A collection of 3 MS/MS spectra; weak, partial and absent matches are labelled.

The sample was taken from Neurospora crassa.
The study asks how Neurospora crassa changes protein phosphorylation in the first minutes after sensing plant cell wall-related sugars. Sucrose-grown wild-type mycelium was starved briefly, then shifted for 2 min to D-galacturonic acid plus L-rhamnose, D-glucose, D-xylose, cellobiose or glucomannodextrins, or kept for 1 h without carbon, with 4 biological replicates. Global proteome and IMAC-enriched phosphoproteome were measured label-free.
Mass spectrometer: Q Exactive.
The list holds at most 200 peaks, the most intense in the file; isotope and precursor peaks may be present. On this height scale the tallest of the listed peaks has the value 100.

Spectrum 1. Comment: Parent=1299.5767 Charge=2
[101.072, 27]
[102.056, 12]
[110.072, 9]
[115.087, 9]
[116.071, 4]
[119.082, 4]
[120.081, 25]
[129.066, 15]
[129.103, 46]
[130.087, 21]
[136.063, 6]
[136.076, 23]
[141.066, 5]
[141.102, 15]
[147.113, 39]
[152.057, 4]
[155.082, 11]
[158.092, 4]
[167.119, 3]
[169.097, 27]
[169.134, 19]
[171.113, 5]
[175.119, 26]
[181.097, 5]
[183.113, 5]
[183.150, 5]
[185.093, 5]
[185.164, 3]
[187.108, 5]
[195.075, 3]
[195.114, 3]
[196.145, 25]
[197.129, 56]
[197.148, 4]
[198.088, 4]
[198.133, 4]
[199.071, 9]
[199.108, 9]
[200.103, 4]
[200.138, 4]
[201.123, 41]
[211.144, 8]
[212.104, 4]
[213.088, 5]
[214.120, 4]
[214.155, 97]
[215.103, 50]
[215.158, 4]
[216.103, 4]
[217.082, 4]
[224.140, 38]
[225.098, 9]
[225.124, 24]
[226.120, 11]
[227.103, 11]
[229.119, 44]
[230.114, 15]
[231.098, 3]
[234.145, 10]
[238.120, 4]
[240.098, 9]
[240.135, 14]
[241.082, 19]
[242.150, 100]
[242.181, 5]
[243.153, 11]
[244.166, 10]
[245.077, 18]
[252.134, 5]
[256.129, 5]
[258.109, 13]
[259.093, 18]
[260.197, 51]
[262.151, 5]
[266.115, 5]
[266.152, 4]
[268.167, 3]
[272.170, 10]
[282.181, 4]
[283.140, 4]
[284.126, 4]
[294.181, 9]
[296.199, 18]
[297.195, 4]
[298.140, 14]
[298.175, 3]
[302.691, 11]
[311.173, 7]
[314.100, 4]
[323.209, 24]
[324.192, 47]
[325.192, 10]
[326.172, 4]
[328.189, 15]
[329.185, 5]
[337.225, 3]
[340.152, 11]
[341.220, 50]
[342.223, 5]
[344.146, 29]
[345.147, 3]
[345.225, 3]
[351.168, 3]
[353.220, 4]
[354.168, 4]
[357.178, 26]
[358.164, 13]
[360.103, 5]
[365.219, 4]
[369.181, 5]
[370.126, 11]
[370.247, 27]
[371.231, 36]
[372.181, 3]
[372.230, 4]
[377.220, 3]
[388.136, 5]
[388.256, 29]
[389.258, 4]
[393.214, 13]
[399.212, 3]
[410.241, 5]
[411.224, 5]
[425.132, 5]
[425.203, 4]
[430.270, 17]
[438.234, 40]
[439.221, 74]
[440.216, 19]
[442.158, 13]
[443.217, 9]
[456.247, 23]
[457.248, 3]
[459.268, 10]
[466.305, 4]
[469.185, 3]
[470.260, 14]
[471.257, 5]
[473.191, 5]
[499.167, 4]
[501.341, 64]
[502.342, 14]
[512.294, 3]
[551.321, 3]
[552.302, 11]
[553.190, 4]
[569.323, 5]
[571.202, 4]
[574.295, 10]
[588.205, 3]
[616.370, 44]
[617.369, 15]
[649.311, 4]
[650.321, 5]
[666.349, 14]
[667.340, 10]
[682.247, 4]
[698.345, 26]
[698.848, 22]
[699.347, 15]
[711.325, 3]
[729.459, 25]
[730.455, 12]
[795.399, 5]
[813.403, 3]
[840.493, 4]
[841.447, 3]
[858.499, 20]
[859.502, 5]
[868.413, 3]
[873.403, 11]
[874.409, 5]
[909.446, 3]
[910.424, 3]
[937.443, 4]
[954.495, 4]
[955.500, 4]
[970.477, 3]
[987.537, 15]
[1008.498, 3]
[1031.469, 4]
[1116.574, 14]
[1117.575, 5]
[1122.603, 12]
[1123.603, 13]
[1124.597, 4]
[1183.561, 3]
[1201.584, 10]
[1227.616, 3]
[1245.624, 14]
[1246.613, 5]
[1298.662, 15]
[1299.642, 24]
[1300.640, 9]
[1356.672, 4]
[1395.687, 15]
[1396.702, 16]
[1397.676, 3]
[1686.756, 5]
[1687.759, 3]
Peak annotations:
y1 +K 147.113
y2 +L 260.197
y3 +Q 388.256
y4 +L 501.341
y5 +D 616.370
y6 +L 729.459
y7 +E 858.499
y8 +E 987.537
y9 +E 1116.574
y10 +E 1245.624
b2 +QL 242.150
b3 +V 341.220
b4 +D 456.247
b7 +LDE 813.403
y1-H2O 129.103
y1-NH3 130.087
y3-H2O 370.247
y3-NH3 371.231
y10-H2O 1227.616
b2-H2O 224.140
b2-NH3 225.124
b3-H2O 323.209
b3-NH3 324.192
b4-H2O 438.234
b4-NH3 439.221
b5-H2O 551.321
b5-NH3 552.302
b6-H2O 666.349
b8-H2O 910.424
a1 101.072
a2 214.155
internal VD-CO 187.108
internal DL-CO 201.123
internal VD 215.103
internal DE-CO 217.082
internal DL 229.119
internal EQ-CO 230.114
internal EE-CO 231.098
internal EQ-H2O 240.098
internal EE-H2O 241.082
internal DE 245.077
internal EQ 258.109
internal EE 259.093
internal LVD 328.189
internal LDE-H2O 340.152
internal DLD 344.146
internal EEL-H2O 354.168
internal DLQ 357.178
internal LDE 358.164
internal DED 360.103
internal EEE-H2O 370.126
internal EEL 372.181
internal EEE 388.136
internal VDLD 443.217
internal LDLQ 470.260
internal DLDE 473.191
imm(E) 102.056
a2 M+1 215.158
internal VD M+1 216.103
b2 M+1 243.153
b3-NH3 M+1 325.192
b3 M+1 342.223
internal DLD M+1 345.147
y3-NH3 M+1 372.230
y3 M+1 389.258
b4-NH3 M+1 440.216
b4 M+1 457.248
internal LDLQ M+1 471.257
y4 M+1 502.342
y5 M+1 617.369
y6 M+1 730.455
y7 M+1 859.502
y9 M+1 1117.575
y10 M+1 1246.613
Call: QLVDLDEDS[+79.9663]EQEEEELDLQLK isolated at M+1 (very strong, 99%)
Theoretical neutral mass: 2596.1317 Da

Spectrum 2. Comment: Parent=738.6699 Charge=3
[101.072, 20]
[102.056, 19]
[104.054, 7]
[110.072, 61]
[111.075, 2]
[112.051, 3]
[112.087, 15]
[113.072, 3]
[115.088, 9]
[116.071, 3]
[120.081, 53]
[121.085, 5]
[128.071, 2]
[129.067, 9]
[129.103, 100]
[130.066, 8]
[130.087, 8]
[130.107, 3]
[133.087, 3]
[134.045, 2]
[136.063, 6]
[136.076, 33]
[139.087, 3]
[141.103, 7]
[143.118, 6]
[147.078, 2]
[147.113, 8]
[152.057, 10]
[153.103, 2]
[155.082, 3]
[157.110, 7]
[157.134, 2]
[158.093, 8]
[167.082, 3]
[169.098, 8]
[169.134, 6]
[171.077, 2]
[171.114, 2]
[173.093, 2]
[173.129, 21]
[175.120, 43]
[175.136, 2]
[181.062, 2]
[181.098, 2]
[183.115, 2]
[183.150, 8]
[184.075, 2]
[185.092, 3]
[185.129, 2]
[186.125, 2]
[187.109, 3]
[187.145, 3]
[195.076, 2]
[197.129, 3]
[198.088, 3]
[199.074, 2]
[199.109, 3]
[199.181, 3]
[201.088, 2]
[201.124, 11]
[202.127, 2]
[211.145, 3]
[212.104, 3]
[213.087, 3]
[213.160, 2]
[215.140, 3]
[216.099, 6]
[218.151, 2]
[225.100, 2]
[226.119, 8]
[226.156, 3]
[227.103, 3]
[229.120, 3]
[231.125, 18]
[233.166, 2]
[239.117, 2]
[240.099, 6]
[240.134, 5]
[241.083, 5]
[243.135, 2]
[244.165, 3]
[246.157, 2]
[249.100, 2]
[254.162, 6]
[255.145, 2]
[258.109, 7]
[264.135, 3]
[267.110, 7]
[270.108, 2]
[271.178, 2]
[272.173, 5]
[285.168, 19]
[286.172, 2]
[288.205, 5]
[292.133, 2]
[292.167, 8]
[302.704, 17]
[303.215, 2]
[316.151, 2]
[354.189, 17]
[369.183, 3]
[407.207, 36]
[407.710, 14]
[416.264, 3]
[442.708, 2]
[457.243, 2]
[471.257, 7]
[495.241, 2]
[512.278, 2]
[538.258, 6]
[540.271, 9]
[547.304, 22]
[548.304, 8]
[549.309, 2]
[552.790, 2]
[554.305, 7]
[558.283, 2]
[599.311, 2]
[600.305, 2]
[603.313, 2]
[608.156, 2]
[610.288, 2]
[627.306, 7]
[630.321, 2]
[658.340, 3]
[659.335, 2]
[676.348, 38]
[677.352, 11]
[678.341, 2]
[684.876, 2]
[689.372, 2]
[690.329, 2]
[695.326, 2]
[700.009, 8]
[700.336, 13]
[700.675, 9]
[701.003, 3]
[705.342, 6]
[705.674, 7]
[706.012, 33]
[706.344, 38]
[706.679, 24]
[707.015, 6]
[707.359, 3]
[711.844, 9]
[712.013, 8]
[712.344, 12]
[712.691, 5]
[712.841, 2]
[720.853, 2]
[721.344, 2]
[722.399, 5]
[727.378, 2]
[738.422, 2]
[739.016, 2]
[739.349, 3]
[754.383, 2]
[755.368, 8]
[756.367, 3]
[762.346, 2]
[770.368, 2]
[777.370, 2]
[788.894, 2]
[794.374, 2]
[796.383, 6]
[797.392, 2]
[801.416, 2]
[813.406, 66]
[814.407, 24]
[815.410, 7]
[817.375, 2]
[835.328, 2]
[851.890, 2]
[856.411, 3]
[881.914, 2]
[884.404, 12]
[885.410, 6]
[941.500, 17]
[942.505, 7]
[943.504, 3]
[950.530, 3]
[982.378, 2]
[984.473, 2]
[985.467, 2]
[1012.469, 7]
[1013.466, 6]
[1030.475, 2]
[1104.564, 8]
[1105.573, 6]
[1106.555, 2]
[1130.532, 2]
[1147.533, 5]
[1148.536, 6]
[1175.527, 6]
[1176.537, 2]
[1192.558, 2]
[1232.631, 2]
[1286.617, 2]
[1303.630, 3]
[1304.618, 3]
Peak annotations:
y1 +R 175.120
y2 +L 288.205
y3 +Q 416.264
y4 +M 547.304
y5 +E 676.348
y6 +H 813.406
y6 2+ 407.207
y7 +K 941.500
y7 2+ 471.257
y8 +Y 1104.564
y8 2+ 552.790
y9 +Q 1232.631
y13 2+ 881.914
b2 +RQ 285.168
b7 982.378
y1-H2O 157.110
y1-NH3 158.093
y2-NH3 271.178
y5-H2O 658.340
y6-NH3 796.383
b3-H3PO4 354.189
b4-H3PO4 540.271
b5-H3PO4 627.306
b6-H3PO4 755.368
b6-H2O 835.328
b7-H3PO4 884.404
b7-H3PO4 2+ 442.708
b8-H3PO4 1012.469
b9-H3PO4 1175.527
b10-H3PO4 1303.630
b11-H3PO4 2+ 720.853
p-H3PO4 3+ 706.012
internal SQ-H2O 198.088
internal SQ 216.099
internal HE-CO 239.117
internal QE-H2O 240.099
internal HE-H2O 249.100
internal QE 258.109
internal QY-CO 264.135
internal HE 267.110
internal QY 292.133
internal YK 292.167
imm(Q) 101.072
imm(E) 102.056
imm(M) 104.054
imm(H) 110.072
imm(R-NH3) 112.087
imm(Y) 136.076
imm(H) M+1 111.075
b2 M+1 286.172
y6 2+ M+1 407.710
y4 M+1 548.304
y4 M+2 549.309
y5-H2O M+1 659.335
y5 M+1 677.352
p-H3PO4 3+ M+1 706.344
p-H3PO4 3+ M+2 706.679
p-H3PO4 3+ M+3 707.015
b11-H3PO4 2+ M+1 721.344
b6-H3PO4 M+1 756.367
y6-NH3 M+1 797.392
y6 M+1 814.407
y6 M+2 815.410
b7-H3PO4 M+1 885.410
y7 M+1 942.505
y7 M+2 943.504
b8-H3PO4 M+1 1013.466
y8 M+1 1105.573
b9-H3PO4 M+1 1176.537
b10-H3PO4 M+1 1304.618
Call: RQS[+79.9663]WSQEQYKHEMQLR (strong, 90%) / RQSWS[+79.9663]QEQYKHEMQLR (very weak, 10%)
Too few site-determining ions to place the modification firmly.
Theoretical neutral mass: 2212.9837 Da

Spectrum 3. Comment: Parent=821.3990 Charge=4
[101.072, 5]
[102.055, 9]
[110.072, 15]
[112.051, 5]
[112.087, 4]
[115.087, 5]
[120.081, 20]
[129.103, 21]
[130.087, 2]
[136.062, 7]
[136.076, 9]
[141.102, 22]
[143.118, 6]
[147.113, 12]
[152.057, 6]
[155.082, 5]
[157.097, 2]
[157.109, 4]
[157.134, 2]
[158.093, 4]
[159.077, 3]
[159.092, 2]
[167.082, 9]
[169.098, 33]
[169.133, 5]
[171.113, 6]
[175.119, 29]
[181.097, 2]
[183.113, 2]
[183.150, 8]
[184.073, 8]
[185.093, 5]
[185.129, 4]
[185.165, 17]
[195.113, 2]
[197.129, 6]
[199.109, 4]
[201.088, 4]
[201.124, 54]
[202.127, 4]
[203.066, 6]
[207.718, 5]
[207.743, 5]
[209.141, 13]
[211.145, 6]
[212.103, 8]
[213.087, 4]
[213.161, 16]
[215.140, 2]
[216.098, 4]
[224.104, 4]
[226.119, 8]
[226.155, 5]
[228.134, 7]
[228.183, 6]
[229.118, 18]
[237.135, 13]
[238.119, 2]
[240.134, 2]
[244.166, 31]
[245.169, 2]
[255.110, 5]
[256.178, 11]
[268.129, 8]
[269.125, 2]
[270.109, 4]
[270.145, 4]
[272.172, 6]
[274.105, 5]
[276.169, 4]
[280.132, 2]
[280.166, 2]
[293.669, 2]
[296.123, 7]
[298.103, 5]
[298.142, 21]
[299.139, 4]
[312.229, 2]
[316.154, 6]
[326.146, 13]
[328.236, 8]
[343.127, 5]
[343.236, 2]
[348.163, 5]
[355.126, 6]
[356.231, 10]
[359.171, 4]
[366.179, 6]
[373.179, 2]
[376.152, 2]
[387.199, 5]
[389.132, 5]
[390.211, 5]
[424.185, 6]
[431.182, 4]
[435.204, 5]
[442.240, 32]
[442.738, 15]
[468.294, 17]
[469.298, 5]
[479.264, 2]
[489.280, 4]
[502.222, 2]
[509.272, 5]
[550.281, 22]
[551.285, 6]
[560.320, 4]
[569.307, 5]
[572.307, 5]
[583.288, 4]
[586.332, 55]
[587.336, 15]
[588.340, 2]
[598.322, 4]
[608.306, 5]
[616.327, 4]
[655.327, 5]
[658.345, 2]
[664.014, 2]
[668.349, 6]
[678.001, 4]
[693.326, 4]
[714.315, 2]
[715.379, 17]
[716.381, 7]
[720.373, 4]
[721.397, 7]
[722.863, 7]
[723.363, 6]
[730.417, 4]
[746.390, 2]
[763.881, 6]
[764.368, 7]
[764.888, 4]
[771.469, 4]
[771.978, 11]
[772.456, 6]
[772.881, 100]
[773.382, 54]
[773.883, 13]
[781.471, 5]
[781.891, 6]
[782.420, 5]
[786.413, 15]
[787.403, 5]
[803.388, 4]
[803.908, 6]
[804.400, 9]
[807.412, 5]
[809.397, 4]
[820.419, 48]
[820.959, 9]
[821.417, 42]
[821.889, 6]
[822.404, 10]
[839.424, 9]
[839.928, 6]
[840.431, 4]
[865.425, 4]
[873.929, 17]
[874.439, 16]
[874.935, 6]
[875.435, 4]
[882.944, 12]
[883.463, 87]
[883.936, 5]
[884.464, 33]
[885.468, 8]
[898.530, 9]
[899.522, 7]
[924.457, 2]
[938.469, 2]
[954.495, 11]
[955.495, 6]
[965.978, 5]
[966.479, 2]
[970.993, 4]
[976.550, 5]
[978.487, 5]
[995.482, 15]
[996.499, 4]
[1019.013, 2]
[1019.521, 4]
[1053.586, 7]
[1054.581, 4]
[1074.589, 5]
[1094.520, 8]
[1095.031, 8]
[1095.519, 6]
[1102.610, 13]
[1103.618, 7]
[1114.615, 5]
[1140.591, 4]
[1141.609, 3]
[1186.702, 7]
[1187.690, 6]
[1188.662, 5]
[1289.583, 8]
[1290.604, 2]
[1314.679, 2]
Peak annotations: nothing assigned
Call: no confident match